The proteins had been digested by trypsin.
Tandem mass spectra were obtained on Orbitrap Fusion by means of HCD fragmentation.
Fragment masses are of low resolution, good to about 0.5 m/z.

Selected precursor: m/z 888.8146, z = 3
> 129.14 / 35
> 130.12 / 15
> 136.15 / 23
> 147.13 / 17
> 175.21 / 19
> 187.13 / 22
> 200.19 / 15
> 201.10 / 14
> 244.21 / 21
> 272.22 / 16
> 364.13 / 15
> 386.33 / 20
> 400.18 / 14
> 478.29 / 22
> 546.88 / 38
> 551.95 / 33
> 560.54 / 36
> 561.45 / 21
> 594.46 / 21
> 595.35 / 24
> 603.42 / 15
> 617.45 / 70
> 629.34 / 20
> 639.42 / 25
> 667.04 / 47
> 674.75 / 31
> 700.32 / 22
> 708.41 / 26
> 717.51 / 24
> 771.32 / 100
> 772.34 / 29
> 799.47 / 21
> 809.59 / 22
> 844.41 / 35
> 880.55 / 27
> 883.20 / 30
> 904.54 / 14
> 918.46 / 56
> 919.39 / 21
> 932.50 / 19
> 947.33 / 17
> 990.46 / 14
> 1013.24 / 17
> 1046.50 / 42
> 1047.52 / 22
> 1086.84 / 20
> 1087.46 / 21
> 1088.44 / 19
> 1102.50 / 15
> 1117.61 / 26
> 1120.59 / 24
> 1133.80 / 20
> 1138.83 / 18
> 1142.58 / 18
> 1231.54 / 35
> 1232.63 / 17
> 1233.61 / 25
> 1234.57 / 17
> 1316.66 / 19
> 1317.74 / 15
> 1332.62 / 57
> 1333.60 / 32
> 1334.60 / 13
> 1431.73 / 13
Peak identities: 147.13 y1 | 771.32 y6 | 386.33 y6 2+ | 918.46 y7 | 1046.50 y8 | 1117.61 y9 | 1231.54 y10 | 1431.73 y12 | 990.46 y17 2+ | 1087.46 y19 2+ | 364.13 b3 | 629.34 b5 | 799.47 b7 | 400.18 b7 2+ | 1120.59 b10 | 560.54 b10 2+ | 1233.61 b11 | 617.45 b11 2+ | 717.51 b13 2+ | 947.33 b17 2+ | 129.14 y1-H2O | 1102.50 b10-H2O | 667.04 y11 2+ or b12 2+ | 1332.62 y11 or b12 | 772.34 y6 isotope | 919.39 y7 isotope | 1047.52 y8 isotope | 1232.63 y10 isotope | 1234.57 b11 isotope
Candidate peptides:
  LLHQHGISSFLVTNAQFPEEIRK | 0.99
Chemical formula: C121H190N34O34
Monoisotopic mass: 2663.4184 Da
Precursor mass error: +1.4 ppm
Bonds covered: 13 of 22
Observed mass: 2663.422 Da
Order not fixed by the main ion series: L1-H3, S8-F10, V12-T13, P18-R22